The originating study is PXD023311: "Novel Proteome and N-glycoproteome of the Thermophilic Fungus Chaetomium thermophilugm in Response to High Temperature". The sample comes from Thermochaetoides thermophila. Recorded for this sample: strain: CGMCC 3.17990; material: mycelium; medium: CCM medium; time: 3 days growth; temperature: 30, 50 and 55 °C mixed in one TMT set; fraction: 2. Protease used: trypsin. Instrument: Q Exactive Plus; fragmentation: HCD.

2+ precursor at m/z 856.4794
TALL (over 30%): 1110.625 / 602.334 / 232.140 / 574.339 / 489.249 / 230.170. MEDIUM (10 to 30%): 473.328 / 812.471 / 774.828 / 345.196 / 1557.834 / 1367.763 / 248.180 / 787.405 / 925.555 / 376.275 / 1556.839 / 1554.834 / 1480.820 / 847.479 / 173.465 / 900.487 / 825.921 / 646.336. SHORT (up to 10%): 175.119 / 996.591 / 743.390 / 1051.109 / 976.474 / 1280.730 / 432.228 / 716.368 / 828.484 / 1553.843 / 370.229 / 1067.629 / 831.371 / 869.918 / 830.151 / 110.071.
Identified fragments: y1 (175.12), whole tag (230.17), y2 (232.14), b1 (345.20), b2 (432.23), b3 (489.25), a4 (574.34), b4 (602.33), y8 (716.37), y9 (787.41), b6 (812.47), prec-H2O^2 (847.48), y10 (900.49), b7 (925.56), b8 (996.59), b9 (1067.63), y12 (1110.63), y14 (1280.73), y15 (1367.76), b14 (1480.82)
Call: (+229.16)-DSGIPLIAAGGIADGR (confident, 99%)
Modifications: a TMT 6/10/11-plex tag on the N-terminus; Precursor error: -1.5 ppm; Intensity explained: 70%; Cleavages seen: 10 of 15; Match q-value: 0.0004; From protein: Nitronate monooxygenase domain-containing protein (CTHT_0074680, G0SI66); Taxon: Chaetomium thermophilum; Neutral mass: 1710.944 Da